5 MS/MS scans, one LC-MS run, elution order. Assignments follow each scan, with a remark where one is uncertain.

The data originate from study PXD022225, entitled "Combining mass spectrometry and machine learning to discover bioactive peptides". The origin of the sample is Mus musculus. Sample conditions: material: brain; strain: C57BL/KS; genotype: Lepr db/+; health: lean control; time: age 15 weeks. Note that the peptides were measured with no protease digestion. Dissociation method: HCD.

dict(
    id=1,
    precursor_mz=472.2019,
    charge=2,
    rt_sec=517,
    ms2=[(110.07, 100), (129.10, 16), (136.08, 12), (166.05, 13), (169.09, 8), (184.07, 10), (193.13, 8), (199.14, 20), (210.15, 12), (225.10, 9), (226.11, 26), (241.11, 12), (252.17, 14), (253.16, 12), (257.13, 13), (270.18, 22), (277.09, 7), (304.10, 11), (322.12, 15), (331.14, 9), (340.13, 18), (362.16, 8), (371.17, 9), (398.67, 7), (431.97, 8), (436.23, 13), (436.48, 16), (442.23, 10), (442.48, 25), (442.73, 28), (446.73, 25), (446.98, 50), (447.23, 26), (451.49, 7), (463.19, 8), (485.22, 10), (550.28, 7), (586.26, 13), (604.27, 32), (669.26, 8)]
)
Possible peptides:
1. DSHPSYHT, probability 70%
Ion assignments: [(110.07, "imm. H"), (136.08, "imm. Y"), (257.13, "y2"), (322.12, "b3-H2O"), (340.13, "b3"), (362.16, "y6-H2O^2"), (371.17, "y6^2"), (463.19, "prec-H2O^2"), (485.22, "HPSY internal"), (586.26, "y5-H2O"), (604.27, "y5"), (669.26, "b6-H2O")]

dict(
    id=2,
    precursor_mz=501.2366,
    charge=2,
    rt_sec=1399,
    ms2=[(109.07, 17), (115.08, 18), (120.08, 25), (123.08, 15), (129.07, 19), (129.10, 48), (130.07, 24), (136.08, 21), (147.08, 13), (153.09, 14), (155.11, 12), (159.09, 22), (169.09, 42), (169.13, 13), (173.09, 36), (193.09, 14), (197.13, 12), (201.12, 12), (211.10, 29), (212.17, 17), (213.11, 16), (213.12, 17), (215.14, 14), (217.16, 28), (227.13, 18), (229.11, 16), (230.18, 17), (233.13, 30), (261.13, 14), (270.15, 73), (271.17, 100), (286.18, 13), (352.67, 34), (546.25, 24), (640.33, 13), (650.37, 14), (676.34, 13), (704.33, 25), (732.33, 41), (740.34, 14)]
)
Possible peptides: not identified

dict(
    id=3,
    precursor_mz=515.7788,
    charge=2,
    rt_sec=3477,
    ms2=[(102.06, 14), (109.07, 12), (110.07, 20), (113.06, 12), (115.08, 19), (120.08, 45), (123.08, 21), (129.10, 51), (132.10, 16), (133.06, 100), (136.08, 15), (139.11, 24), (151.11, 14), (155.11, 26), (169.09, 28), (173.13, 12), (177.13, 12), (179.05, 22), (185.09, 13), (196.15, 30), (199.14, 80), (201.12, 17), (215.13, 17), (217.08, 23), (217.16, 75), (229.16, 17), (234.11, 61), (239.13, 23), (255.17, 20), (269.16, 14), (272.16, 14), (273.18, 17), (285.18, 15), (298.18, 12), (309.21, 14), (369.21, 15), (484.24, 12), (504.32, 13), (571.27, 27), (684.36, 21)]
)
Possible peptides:
1. SPLASDILTN, probability 98%
Ion assignments: [(133.06, "y1"), (185.09, "b2"), (217.08, "y2-NH3"), (234.11, "y2"), (272.16, "LAS internal"), (298.18, "b3"), (369.21, "b4"), (484.24, "PLASD internal"), (571.27, "b6"), (684.36, "b7")]

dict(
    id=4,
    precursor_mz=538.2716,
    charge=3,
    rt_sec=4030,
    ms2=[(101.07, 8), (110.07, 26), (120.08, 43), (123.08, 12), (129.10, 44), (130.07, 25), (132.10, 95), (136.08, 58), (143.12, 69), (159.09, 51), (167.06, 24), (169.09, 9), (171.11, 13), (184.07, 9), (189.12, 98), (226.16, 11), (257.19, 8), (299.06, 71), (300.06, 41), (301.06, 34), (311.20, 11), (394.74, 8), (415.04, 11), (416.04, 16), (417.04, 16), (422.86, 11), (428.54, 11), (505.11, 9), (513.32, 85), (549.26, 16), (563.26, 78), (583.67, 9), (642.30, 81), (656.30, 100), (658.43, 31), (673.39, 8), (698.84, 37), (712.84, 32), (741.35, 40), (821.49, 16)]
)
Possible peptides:
1. NDRYREYQWIGL, probability 90%
Ion assignments: [(101.07, "imm. Q"), (132.10, "y1"), (136.08, "imm. Y"), (159.09, "imm. W"), (171.11, "y2-H2O"), (189.12, "y2"), (563.26, "b8^2"), (656.30, "b9^2"), (712.84, "b10^2"), (741.35, "b11^2")]

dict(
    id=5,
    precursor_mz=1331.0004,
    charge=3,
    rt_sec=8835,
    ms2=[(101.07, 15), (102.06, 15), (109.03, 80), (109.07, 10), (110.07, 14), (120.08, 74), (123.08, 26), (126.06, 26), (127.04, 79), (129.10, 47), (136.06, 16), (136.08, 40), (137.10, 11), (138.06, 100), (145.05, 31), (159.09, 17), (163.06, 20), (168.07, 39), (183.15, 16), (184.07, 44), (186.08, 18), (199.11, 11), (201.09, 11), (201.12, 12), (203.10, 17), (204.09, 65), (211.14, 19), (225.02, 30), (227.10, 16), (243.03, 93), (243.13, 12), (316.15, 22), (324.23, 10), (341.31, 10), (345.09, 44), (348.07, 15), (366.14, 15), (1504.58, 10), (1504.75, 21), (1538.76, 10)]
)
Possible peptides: no peptide assigned